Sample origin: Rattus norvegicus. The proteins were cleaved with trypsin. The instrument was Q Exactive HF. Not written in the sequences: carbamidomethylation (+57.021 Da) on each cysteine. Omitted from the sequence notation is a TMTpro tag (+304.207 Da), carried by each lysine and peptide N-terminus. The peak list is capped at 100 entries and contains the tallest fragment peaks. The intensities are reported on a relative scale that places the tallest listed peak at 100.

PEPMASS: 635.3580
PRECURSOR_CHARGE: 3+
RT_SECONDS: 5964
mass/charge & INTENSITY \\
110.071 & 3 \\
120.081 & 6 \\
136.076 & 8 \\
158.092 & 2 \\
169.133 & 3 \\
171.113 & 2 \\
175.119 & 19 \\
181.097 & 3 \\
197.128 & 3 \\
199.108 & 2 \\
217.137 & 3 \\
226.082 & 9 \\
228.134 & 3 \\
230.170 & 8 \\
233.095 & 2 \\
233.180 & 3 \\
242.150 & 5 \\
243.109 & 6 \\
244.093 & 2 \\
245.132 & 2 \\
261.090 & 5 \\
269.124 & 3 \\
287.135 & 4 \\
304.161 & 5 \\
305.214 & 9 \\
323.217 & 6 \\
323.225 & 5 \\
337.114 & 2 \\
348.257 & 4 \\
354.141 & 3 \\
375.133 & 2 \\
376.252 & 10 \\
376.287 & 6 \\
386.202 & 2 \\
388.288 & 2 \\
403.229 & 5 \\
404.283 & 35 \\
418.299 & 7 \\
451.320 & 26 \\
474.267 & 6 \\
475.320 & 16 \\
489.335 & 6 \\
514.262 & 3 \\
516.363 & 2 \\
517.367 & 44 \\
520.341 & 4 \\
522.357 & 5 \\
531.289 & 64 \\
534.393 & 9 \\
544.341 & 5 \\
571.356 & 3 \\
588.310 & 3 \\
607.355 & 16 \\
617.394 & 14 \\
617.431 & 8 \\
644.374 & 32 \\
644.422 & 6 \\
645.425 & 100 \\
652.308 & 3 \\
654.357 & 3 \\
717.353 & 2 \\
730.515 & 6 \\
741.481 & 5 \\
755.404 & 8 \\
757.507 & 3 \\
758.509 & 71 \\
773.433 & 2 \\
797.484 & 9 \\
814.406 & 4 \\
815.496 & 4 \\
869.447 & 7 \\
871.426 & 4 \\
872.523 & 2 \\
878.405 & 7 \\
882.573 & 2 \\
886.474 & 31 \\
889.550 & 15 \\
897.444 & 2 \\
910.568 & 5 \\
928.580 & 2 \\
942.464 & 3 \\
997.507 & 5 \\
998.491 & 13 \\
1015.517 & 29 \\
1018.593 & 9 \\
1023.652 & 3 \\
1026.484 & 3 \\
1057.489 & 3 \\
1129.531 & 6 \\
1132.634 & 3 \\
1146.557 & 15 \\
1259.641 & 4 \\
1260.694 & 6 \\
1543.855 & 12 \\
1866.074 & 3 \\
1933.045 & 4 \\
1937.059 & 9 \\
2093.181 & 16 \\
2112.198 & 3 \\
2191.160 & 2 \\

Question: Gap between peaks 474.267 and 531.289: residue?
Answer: The gap is 57.022, which matches glycine (G), residue mass 57.021.

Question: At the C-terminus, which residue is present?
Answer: R, that is, arginine.

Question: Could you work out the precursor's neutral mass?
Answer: 1903.052 Da [(m/z − 1.00728) × 3].

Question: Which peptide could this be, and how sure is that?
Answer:
- VLQLMENQIGAVER [99%]

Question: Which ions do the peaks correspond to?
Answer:
mz,ion
645.425,b3
758.509,b4
531.289,y5
517.367,b2
404.283,b1
644.374,y6
886.474,y8
1015.517,y9
175.119,y1
1146.557,y10
889.550,b5
998.491,y9-NH3
1018.593,b6
305.214,whole tag
226.082,int(EN-H2O)
617.431,a3
755.404,y7-NH3
869.447,y8-NH3
730.515,a4
1260.694,b8
376.287,a1
243.109,int(NQ)
1129.531,y10-NH3
474.267,y4
261.090,int(ME)
403.229,y3
741.481,b4-NH3
242.150,int(LQ)
997.507,y9-H2O
304.161,y2
1259.641,y11
287.135,y2-NH3
1132.634,b7
217.137,int(LM-CO)
514.262,y5-NH3
228.134,int(GAV)
171.113,int(IG)
386.202,y3-NH3
158.092,y1-NH3
244.093,int(EN)
375.133,int(MEN)
233.095,int(ME-CO)
245.132,int(LM)
872.523,b5-NH3

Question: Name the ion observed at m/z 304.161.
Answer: The signal at m/z 304.161 is annotated y2: the last 2 residues (ER), charge 1+.

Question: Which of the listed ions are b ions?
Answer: b1, b2, b3, b4, b5, b6, b7 and b8.